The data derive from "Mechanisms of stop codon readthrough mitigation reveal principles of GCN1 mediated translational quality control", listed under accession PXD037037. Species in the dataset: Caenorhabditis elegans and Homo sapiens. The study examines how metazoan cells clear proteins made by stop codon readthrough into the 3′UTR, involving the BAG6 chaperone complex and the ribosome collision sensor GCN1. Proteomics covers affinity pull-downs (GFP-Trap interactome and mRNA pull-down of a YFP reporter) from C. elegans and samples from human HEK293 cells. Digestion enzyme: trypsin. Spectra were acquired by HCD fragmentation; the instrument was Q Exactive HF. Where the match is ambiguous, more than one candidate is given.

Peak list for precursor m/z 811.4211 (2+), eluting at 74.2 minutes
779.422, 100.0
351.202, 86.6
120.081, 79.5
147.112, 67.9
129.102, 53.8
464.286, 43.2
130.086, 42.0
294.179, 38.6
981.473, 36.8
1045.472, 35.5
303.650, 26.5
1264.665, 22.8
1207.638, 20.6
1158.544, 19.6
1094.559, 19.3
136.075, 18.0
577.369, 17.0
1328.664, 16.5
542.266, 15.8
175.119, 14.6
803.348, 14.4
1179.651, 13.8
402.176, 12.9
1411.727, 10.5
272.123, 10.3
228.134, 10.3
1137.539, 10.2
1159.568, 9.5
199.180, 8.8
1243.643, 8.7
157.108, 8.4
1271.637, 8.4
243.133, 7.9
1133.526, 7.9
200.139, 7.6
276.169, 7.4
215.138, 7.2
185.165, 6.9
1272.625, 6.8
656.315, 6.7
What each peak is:
| m/z | ion |
|---|---|
| 147.112 | y1 |
| 294.179 | y2 |
| 351.202 | y3 |
| 464.286 | y4 |
| 577.369 | y5 |
| 542.266 | b5 |
| 656.315 | b6 |
| 803.348 | b7 |
| 402.176 | b7++ |
| 1045.472 | b9 |
| 1158.544 | b10 |
| 1271.637 | b11 |
| 1328.664 | b12 |
| 129.102 | y1-H2O |
| 130.086 | y1-NH3 |
| 276.169 | y2-H2O |
| 981.473 | b9-CH4SO |
| 1094.559 | b10-CH4SO |
| 1207.638 | b11-CH4SO |
| 1264.665 | b12-CH4SO |
| 1411.727 | b13-CH4SO |
| 1243.643 | a11 |
| 779.422 | precursor-CH4SO++ |
| 215.138 | internal LE-CO |
| 243.133 | internal LE |
| 272.123 | internal AAE |
| 120.081 | immonium F |
Possible peptides:
1) RNAAENM[Oxidation]LEILGFK | 99%
Chemical formula: C70H116N20O22S
Share of listed intensity explained: 84%
Cleavages seen: 8 of 13
Protein: Double-stranded RNA-binding protein Staufen homolog 1 (STAU1, O95793)
Protein positions: 342-355
Taxon: Homo sapiens
Stretches of unproven order: R1-E5, L8-E9